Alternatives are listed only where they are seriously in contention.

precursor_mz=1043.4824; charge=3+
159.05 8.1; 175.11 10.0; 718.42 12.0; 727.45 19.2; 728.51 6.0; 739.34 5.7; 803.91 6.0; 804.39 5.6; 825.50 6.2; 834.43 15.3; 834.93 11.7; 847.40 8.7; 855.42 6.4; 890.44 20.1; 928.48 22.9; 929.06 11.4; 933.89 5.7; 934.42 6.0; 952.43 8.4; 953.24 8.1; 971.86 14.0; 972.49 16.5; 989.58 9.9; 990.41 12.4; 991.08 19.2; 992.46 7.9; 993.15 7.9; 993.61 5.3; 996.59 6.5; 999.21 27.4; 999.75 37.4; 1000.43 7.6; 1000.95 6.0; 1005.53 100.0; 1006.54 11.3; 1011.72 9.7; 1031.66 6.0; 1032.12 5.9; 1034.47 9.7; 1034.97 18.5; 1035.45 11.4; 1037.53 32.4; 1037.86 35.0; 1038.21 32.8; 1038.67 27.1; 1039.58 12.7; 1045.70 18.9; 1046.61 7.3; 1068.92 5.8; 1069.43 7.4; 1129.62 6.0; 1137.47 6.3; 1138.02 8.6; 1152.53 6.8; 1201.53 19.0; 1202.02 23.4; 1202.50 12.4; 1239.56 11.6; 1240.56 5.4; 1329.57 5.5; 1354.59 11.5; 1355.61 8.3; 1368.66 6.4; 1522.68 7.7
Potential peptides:
  LTWASHEKMHEGDEGPGHHHKPGLGEGTP | good, 90%
Monoisotopic mass: 3127.4319 Da
Intensity explained: 33%
Cleavages seen: 10 of 28
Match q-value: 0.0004
From protein: Protein S100-A9 (S100A9, P06702)
Position in protein: 86-114
Order not shown by the fragments: L1-T2, W3-A4, S5-E7, K8-D13, G15-H18, P22-T28
Labelled peaks:
727.45,y8
855.42,y9
992.46,y10
1129.62,y11
739.34,y15 2+
803.91,y16 2+
1152.53,y22 2+
1329.57,y25 2+
972.49,y27 3+
825.50,b7
1522.68,b13
1069.43,b19 2+
1137.47,b20 2+
1202.02,b21 2+
1005.53,b28 3+
1354.59,b25-H2O 2+
1037.86,p-H2O 3+
159.05,immonium W
728.51,y8 iso1

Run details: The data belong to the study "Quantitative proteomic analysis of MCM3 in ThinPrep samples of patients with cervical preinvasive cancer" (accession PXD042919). Origin (species): Homo sapiens. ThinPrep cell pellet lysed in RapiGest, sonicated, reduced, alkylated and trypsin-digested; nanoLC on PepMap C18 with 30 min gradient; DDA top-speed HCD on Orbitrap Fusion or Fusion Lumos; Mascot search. Sample details: material: cervical cytology cells (ThinPrep liquid-based sample); method: Orbitrap Fusion, DDA. Cleaved with trypsin. Fragment masses are of low resolution, good to about 0.5 m/z.